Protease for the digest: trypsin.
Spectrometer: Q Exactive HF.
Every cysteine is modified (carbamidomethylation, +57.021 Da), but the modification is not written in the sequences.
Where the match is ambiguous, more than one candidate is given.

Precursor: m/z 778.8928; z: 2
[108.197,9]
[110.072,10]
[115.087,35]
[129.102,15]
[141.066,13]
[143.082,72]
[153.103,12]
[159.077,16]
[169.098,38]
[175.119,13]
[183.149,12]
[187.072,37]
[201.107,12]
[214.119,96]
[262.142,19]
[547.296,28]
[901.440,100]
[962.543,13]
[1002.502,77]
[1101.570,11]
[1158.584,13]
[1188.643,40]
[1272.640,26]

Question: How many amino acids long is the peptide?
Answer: 15 residues long.

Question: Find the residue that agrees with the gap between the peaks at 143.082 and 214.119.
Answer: The match is alanine (A): gap 71.037, residue mass 71.037.

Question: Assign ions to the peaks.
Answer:
y2 +DK 262.142
y4 +WV 547.296
y7 +PQE 901.440
y8 +T 1002.502
y9 +V 1101.570
y10 +G 1158.584
y11 +N 1272.640
b2 +AA 143.082
b3 +A 214.119
y1-H2O 129.102
a2 115.087

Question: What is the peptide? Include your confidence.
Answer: AAAANGVTPQEWVDK (confident, 99%)

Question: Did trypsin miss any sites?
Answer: Missed cleavages: none.